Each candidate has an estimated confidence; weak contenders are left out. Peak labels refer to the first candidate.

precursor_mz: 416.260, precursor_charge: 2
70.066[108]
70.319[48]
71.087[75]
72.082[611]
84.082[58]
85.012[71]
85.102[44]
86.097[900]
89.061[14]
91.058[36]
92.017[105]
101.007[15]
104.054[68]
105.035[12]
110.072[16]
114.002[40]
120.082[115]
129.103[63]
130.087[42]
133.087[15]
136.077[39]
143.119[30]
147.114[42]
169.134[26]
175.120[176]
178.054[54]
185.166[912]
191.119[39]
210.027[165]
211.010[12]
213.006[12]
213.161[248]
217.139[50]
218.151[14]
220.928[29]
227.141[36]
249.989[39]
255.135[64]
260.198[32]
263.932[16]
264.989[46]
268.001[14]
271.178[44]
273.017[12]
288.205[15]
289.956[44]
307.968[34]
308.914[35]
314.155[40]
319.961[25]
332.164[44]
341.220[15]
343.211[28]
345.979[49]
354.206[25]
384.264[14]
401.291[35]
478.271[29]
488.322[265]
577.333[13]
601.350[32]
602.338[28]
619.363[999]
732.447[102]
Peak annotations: y_1 = 175.120; y_2 = 288.205; y_3 = 401.291; y_4 = 488.322; y_5 = 619.363; y_6 = 732.447; b_2 = 213.161; y_2-NH3 = 271.178; y_3-NH3 = 384.264; y_5-H2O = 601.350; y_5-NH3 = 602.338; a_2 = 185.166; IMS-H2O internal = 314.155; IMS internal = 332.164; imm V = 72.082; imm L/I = 86.097; imm M = 104.054
Shortlist:
- VIMSLLR | almost certain, 99%
Molecular formula: C37H70N10O9S
Share of listed intensity explained: 70%
Bond coverage: 6 of 6
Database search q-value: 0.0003
Measured neutral mass: 830.505 Da
Order taken from the database: none

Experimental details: Protein digestion was performed with trypsin. Instrument of acquisition: Q Exactive.